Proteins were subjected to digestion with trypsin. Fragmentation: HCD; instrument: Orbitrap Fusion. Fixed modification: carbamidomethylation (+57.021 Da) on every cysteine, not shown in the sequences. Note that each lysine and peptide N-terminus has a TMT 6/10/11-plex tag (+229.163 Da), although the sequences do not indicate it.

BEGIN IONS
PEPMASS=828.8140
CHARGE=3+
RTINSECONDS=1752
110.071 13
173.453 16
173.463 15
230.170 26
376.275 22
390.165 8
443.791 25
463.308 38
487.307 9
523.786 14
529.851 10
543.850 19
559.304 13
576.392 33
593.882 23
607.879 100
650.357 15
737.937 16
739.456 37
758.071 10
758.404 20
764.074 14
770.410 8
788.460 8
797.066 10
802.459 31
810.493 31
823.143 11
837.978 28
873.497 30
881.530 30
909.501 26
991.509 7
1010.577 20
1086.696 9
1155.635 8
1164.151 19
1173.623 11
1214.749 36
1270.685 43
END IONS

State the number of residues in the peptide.
Its length is 16 residues.

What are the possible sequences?
ALKDSLQPYEAAYLSK
Confidence: firm, 99%
Next best: none

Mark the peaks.
* 607.879 = b7^2
* 1270.685 = y9
* 463.308 = y2
* 739.456 = y4
* 1214.749 = b7
* 576.392 = y3
* 810.493 = y5
* 802.459 = b10^2
* 873.497 = b12^2
* 881.530 = y6
* 837.978 = b11^2
* 230.170 = cleaved tag
* 443.791 = b4^2
* 376.275 = y1
* 1010.577 = y7
* 543.850 = b6^2
* 737.937 = b9^2
* 823.143 = precursor-17^3
* 487.307 = b5^2
* 1086.696 = b6
* 1155.635 = y8-18
* 390.165 = internal PYE

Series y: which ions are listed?
y1, y2, y3, y4, y5, y6, y7 and y9.

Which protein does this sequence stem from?
Conserved oligomeric Golgi complex subunit 5 (COG5, Q9UP83), residues 473 to 488.

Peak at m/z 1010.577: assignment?
At m/z 1010.577: y7, corresponding to the last 7 residues (EAAYLSK), charge 1+.